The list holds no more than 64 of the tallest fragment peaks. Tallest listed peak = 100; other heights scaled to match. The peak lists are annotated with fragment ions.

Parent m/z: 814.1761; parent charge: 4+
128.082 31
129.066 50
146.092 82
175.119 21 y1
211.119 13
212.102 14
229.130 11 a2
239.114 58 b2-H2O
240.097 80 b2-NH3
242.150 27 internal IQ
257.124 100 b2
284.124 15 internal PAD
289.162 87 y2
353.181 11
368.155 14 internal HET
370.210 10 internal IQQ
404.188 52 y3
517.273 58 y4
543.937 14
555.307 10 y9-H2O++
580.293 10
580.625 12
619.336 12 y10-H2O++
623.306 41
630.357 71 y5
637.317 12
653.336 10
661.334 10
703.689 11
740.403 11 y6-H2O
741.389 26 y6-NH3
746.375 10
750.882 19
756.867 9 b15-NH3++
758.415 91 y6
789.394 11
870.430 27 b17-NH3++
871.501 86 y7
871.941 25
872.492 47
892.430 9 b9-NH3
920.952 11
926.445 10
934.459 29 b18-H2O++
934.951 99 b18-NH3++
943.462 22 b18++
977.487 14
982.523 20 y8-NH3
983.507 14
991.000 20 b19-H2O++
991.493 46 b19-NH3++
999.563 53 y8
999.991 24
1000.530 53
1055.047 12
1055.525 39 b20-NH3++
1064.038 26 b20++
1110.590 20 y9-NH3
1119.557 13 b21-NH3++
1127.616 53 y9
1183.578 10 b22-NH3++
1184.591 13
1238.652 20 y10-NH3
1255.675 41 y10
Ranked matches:
1. QQPADAAARPGVHETLNEIQQQLQLLDNR	0.90
PTMs: none | Molecular formula: C137H225N45O47 | Share of listed intensity explained: 71% | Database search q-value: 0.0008 | Measured neutral mass: 3252.675 Da | Residues the ladder does not order: P3-E18

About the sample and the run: Single run from the rat cardiomyoblast cell line H9c2, labelled GA. Experimental condition: strain: H9c2. The protein sample was treated with trypsin for digestion. Fragmentation method: HCD.